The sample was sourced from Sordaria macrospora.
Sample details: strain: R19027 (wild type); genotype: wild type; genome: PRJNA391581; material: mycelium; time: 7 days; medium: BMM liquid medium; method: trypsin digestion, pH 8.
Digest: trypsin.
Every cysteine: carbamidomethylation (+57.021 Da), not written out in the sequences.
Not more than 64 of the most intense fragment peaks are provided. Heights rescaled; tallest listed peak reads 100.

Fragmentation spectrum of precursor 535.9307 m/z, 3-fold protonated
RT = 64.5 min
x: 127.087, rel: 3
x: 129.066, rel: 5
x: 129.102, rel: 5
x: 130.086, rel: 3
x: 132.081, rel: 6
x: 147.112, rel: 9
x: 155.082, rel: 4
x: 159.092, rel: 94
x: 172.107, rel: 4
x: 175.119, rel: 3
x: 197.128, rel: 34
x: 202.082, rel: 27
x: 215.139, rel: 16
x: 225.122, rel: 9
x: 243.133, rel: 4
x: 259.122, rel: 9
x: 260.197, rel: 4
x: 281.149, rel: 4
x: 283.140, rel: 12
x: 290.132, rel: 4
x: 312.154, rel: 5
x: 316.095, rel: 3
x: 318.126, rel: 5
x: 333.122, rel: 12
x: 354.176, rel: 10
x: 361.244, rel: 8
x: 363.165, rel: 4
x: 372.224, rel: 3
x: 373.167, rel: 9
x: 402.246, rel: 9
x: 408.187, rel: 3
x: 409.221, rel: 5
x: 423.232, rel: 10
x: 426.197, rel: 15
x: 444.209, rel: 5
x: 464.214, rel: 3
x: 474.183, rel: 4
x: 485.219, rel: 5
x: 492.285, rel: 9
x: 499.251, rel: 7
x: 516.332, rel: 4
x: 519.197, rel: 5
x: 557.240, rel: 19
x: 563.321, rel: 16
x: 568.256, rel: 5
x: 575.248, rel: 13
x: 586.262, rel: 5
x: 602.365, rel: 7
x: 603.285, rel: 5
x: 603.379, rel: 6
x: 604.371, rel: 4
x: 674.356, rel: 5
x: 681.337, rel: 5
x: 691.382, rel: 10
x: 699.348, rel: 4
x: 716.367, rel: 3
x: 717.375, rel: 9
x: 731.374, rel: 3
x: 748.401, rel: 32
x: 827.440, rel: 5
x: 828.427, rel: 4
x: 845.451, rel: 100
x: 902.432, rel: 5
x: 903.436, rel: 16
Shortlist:
* EISNMWPGQAMTLK - 0.99
Elemental formula: C70H112N18O21S2
Monoisotopic mass: 1604.7691 Da
Error: +0.7 ppm
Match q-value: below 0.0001
Protein: PABS domain-containing protein (SMACR_06606, A0A8S8ZQ55)
Observed mass: 1604.770 Da
Fragment assignments:
x: 127.087, rel: 3, label: int(PG-CO)
x: 129.066, rel: 5, label: none
x: 129.102, rel: 5, label: y1-H2O
x: 130.086, rel: 3, label: y1-NH3
x: 132.081, rel: 6, label: none
x: 147.112, rel: 9, label: y1
x: 155.082, rel: 4, label: int(PG)
x: 159.092, rel: 94, label: immonium W
x: 172.107, rel: 4, label: none
x: 175.119, rel: 3, label: none
x: 197.128, rel: 34, label: none
x: 202.082, rel: 27, label: int(SN)
x: 215.139, rel: 16, label: a2
x: 225.122, rel: 9, label: b2-H2O
x: 243.133, rel: 4, label: b2
x: 259.122, rel: 9, label: none
x: 260.197, rel: 4, label: y2
x: 281.149, rel: 4, label: none
x: 283.140, rel: 12, label: int(PGQ)
x: 290.132, rel: 4, label: int(MW-CO)
x: 312.154, rel: 5, label: b3-H2O
x: 316.095, rel: 3, label: none
x: 318.126, rel: 5, label: int(MW)
x: 333.122, rel: 12, label: int(SNM)
x: 354.176, rel: 10, label: int(PGQA)
x: 361.244, rel: 8, label: y3
x: 363.165, rel: 4, label: none
x: 372.224, rel: 3, label: none
x: 373.167, rel: 9, label: none
x: 402.246, rel: 9, label: none
x: 408.187, rel: 3, label: none
x: 409.221, rel: 5, label: none
x: 423.232, rel: 10, label: y8++
x: 426.197, rel: 15, label: b4-H2O
x: 444.209, rel: 5, label: b4
x: 464.214, rel: 3, label: none
x: 474.183, rel: 4, label: none
x: 485.219, rel: 5, label: int(PGQAM)
x: 492.285, rel: 9, label: y4
x: 499.251, rel: 7, label: none
x: 516.332, rel: 4, label: none
x: 519.197, rel: 5, label: none
x: 557.240, rel: 19, label: b5-H2O
x: 563.321, rel: 16, label: y5
x: 568.256, rel: 5, label: none
x: 575.248, rel: 13, label: b5
x: 586.262, rel: 5, label: int(PGQAMT)
x: 602.365, rel: 7, label: none
x: 603.285, rel: 5, label: none
x: 603.379, rel: 6, label: none
x: 604.371, rel: 4, label: none
x: 674.356, rel: 5, label: y6-NH3
x: 681.337, rel: 5, label: none
x: 691.382, rel: 10, label: y6
x: 699.348, rel: 4, label: none
x: 716.367, rel: 3, label: none
x: 717.375, rel: 9, label: none
x: 731.374, rel: 3, label: y7-NH3
x: 748.401, rel: 32, label: y7
x: 827.440, rel: 5, label: y8-H2O
x: 828.427, rel: 4, label: y8-NH3
x: 845.451, rel: 100, label: y8
x: 902.432, rel: 5, label: none
x: 903.436, rel: 16, label: none